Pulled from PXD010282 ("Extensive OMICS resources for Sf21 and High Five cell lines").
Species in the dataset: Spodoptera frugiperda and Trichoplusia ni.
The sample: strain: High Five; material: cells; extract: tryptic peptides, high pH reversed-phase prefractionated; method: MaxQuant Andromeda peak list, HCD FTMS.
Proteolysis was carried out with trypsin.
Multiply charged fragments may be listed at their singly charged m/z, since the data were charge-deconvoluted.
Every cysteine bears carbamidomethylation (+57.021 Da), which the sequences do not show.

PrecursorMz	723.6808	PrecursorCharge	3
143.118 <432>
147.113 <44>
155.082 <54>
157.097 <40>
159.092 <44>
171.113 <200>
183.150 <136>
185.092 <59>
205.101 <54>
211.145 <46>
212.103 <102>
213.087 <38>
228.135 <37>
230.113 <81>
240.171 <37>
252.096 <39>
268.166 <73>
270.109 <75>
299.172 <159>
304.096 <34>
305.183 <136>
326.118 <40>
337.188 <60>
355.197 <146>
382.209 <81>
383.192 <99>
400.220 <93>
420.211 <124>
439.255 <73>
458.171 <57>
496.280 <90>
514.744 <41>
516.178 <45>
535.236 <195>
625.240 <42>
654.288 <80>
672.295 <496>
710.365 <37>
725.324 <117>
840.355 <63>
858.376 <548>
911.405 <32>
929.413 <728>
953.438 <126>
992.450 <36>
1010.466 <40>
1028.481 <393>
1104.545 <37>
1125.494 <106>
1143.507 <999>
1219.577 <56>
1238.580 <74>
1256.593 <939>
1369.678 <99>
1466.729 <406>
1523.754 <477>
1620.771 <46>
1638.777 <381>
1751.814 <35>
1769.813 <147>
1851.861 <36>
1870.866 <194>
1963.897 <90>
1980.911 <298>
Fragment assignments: y1 (147.113), y3 (305.183), y4 (420.211), y5 (535.236), y6 (672.295), y7 (858.376), y8 (929.413), y9 (1028.481), y9(2+) (514.744), y10 (1143.507), y11 (1256.593), y12 (1369.678), y13 (1466.729), y14 (1523.754), y15 (1638.777), y16 (1769.813), y17 (1870.866), b2 (171.113), b3 (299.172), b4 (400.220), y6-18 (654.288), y8-18 (911.405), y9-18 (1010.466), y10-18 (1125.494), y11-18 (1238.580), y15-18 (1620.771), y16-18 (1751.814), y18-18 (1980.911), b4-18 (382.209), b4-17 (383.192), a2 (143.118), int(GP) (155.082), int(PI-28) (183.150), int(PI) (211.145), int(QT-18) (212.103), int(VQ) (228.135), int(QT) (230.113), int(GPI) (268.166), int(DGP) (270.109), int(MDG) (304.096), int(PILD) (439.255), Imm-W (159.092)
Top hit: AVQTMDGPILDVAWHDDGTK (confidence 99%)
PTMs: none
Formula: C94H145N25O32S
Error: -0.1 ppm
Matched intensity: 87%
Bonds covered: 17 of 19
Source protein: mRNA export factor (LOC113494401, A0A7E5VJP8)
Observed mass: 2168.021 Da
Order not fixed by the main ion series: A1-V2, G18-T19